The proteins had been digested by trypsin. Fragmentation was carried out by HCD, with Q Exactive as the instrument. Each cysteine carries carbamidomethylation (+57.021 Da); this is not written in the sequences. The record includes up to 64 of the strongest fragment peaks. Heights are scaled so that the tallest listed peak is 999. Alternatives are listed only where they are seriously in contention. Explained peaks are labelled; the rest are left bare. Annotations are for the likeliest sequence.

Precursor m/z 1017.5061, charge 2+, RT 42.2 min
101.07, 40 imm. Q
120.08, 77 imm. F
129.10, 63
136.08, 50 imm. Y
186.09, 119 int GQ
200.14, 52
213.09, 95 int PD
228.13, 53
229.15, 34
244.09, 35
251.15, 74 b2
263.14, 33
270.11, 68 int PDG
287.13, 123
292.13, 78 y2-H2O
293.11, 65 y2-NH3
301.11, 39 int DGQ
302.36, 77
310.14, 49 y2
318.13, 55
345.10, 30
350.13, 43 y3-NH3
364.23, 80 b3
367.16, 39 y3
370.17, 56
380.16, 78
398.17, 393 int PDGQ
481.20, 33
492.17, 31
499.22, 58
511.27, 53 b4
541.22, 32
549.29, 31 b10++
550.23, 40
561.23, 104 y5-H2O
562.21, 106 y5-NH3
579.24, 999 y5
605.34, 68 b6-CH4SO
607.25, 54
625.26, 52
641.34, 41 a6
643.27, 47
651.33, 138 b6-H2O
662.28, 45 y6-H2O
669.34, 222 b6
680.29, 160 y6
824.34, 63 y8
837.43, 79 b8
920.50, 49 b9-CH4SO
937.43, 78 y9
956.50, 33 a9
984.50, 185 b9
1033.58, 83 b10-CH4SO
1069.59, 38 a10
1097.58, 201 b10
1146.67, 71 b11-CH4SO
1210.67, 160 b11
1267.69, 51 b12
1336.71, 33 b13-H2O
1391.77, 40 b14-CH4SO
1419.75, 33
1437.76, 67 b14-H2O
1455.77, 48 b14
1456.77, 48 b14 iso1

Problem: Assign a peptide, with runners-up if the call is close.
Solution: LHLM[+15.9949]GTPAFIIGSTPDGQY 99%